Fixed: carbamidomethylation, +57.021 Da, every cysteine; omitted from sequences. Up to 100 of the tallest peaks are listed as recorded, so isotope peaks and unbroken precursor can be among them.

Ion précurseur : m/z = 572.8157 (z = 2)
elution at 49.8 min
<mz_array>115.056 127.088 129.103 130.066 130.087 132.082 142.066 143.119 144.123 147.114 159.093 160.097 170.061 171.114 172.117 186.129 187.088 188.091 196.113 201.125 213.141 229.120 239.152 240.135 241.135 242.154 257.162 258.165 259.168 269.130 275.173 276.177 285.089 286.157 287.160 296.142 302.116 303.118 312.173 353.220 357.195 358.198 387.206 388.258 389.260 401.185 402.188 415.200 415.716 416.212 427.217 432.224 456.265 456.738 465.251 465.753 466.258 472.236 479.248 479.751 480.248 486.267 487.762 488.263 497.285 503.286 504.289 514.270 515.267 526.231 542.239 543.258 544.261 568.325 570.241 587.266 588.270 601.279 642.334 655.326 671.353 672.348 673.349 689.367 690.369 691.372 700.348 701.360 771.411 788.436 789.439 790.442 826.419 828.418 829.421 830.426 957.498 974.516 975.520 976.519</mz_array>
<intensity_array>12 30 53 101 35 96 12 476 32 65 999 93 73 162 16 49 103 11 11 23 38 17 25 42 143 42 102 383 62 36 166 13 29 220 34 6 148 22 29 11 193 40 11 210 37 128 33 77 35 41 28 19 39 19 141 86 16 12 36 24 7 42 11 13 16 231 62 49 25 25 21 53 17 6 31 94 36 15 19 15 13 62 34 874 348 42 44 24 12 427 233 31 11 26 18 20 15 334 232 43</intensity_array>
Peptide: AVWVWDIQK, probability 0.99
Elemental formula: C56H81N13O13
Calculated mass: 1143.6077 Da
Precursor error: +8.0 ppm
Matched intensity: 76%
From protein: WD repeat-containing protein WRAP73 (WRAP73, Q9P2S5)
Location: 355-363
Taxon: Homo sapiens
Fragment assignments:
129.103,y1-H2O
130.087,y1-NH3
143.119,a2
144.123,a2 13C
147.114,y1
159.093,Imm-W
160.097,Imm-W 13C
171.114,b2
172.117,b2 13C
201.125,internal-DI-CO
229.120,internal-DI
242.154,internal-IQ
257.162,y2-H2O
275.173,y2
276.177,y2 13C
286.157,internal-VW
287.160,internal-VW 13C
302.116,internal-WD
303.118,internal-WD 13C
357.195,b3
358.198,b3 13C
388.258,y3
389.260,y3 13C
401.185,internal-VWD
402.188,internal-VWD 13C
415.200,internal-WDI
456.265,b4
472.236,internal-WVW
479.248,y7-NH3++
479.751,y7-NH3++ 13C
480.248,y7-NH3++ 13C2
487.762,y7++
488.263,y7++ 13C
503.286,y4
504.289,y4 13C
514.270,internal-VWDI
543.258,internal-WDIQ
544.261,internal-WDIQ 13C
587.266,internal-WVWD
588.270,internal-WVWD 13C
671.353,y5-H2O
689.367,y5
690.369,y5 13C
691.372,y5 13C2
771.411,y6-NH3
788.436,y6
789.439,y6 13C
790.442,y6 13C2
957.498,y7-NH3
974.516,y7
975.520,y7 13C
976.519,y7 13C2

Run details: The sample is from Homo sapiens. Which fragmentation method? HCD.